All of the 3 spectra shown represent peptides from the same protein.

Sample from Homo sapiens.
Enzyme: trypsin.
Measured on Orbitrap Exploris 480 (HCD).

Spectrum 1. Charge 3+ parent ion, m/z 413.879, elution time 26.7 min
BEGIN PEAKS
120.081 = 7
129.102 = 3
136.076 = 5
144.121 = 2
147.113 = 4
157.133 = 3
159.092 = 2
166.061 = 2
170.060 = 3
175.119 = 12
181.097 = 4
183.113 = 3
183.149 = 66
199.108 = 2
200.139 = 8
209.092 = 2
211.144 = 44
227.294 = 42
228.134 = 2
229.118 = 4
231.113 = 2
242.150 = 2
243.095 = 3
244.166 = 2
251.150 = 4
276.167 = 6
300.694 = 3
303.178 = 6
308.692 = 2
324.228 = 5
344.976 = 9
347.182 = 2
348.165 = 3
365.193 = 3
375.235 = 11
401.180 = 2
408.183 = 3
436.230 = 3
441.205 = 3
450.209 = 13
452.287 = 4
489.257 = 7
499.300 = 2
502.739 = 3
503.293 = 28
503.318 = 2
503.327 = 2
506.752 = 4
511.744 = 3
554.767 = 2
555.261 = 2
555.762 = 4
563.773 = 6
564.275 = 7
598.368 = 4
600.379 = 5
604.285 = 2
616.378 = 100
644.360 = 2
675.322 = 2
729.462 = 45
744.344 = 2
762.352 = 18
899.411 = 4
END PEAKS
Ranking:
- LNLHSADWQR | 0.99
Fragment assignments: imm. W at 159.092, y1 at 175.119, a2 at 200.139, b2 at 228.134, y2 at 303.178, y7-H2O++ at 441.205, y7++ at 450.209, y3 at 489.257, y8++ at 506.752, y9-H2O++ at 554.767, y9-NH3++ at 555.261, y9++ at 563.773, y9++ isotope at 564.275, y4 at 604.285, y5 at 675.322, y6-H2O at 744.344, y6 at 762.352, y7 at 899.411

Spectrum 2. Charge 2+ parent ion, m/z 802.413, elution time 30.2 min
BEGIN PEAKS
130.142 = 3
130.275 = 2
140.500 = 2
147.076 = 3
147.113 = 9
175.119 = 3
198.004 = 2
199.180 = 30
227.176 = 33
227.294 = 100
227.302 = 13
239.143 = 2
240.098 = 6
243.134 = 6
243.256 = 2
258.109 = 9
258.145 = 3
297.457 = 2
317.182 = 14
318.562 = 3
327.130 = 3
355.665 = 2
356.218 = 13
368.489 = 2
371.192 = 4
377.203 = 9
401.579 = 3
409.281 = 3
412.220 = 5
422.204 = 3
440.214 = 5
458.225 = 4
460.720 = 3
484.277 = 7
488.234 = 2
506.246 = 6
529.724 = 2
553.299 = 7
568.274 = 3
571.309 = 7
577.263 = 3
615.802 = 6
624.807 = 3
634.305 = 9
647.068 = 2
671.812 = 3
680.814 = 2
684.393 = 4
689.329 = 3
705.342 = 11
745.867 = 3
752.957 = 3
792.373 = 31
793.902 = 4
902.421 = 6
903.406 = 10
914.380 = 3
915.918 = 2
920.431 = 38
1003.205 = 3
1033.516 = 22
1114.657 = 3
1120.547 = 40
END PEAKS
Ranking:
- LLEQSIQSAQETEK | 0.99
Fragment assignments: y1 at 147.113, a2 at 199.180, b2 at 227.176, int. EQ-H2O at 240.098, int. LE at 243.134, int. EQ at 258.109, y2-H2O at 258.145, b3 at 356.218, int. LEQ at 371.192, y3 at 377.203, int. LEQS at 458.225, y8++ at 460.720, b4 at 484.277, y4-H2O at 488.234, y4 at 506.246, b5-H2O at 553.299, b5 at 571.309, y11-H2O++ at 615.802, y11++ at 624.807, y5 at 634.305, y12-NH3++ at 680.814, b6 at 684.393, y12++ at 689.329, y6 at 705.342, y13++ at 745.867, y7 at 792.373, precursor-NH3++ at 793.902, y8-H2O at 902.421, y8-NH3 at 903.406, y8 at 920.431, y9 at 1033.516, y10 at 1120.547

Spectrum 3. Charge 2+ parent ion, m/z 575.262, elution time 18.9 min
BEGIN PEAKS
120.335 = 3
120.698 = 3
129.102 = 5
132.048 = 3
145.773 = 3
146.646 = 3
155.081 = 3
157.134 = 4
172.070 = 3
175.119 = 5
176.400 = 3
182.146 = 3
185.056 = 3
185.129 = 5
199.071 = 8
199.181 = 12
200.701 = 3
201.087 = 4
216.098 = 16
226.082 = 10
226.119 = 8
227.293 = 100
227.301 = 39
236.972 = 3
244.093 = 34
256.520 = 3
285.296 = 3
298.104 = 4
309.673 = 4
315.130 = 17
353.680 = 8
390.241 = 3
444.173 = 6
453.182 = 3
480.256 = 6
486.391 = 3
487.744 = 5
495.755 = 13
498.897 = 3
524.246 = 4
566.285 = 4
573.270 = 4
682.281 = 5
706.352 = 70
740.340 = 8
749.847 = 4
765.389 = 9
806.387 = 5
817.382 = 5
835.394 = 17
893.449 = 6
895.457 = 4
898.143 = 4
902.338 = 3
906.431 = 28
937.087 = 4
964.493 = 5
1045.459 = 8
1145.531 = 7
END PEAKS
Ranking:
- NEAEPEFASR | 0.99
Fragment assignments: y1 at 175.119, a2 at 216.098, b2-H2O at 226.082, b2 at 244.093, b3-NH3 at 298.104, b3 at 315.130, y6++ at 353.680, b4 at 444.173, y4 at 480.256, y6 at 706.352, y7-H2O at 817.382, y7 at 835.394, y8 at 906.431

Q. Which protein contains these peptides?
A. Dystrophin (DMD, P11532).